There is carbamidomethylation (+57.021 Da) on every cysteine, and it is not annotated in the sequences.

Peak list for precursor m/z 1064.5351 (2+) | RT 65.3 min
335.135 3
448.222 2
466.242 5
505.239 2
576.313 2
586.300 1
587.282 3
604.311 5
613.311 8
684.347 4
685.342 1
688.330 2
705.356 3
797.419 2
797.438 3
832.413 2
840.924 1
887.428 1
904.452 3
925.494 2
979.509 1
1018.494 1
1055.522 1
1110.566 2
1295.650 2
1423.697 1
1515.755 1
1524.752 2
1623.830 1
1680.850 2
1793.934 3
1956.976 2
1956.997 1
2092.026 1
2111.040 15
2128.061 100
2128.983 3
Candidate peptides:
1. GNYIGVTQANGQQLAFYQR [0.99]
PTMs: none; Elemental formula: C94H142N28O29; Theoretical neutral mass: 2127.0498 Da; Source protein: Uncharacterized protein (A0A6M4B9K2); Precursor neutral mass: 2127.056 Da; Order not fixed by the main ion series: G1-N2, G11-Q12, Y17-R19
Assignments:
335.135 3 b3
448.222 2 b4
466.242 5 y3
505.239 2 b5
576.313 2 a6
586.300 1 b6-H2O
587.282 3 b6-NH3
604.311 5 b6
613.311 8 y4
684.347 4 y5
685.342 1 unknown
688.330 2 b7-NH3
705.356 3 b7
797.419 2 unknown
797.438 3 y6
832.413 2 y15-NH3²⁺
840.924 1 y15²⁺
887.428 1 b9-NH3
904.452 3 b9
925.494 2 y7
979.509 1 unknown
1018.494 1 b10
1055.522 1 parent-H2O²⁺
1110.566 2 y9
1295.650 2 y11
1423.697 1 y12
1515.755 1 b15
1524.752 2 y13
1623.830 1 y14
1680.850 2 y15
1793.934 3 y16
1956.976 2 unknown
1956.997 1 y17
2092.026 1 unknown
2111.040 15 unknown
2128.061 100 parent
2128.983 3 unknown

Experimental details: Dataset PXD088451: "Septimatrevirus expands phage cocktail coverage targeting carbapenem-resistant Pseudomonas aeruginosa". Septimatrevirus and Pbunavirus phages were isolated and characterized for host range against carbapenem-resistant Pseudomonas aeruginosa, cytotoxicity and cocktail stability. Proteomics was used to characterize a purified phage preparation (virion proteins); a single run is deposited. Proteins were subjected to digestion with trypsin. Recorded on timsTOF HT.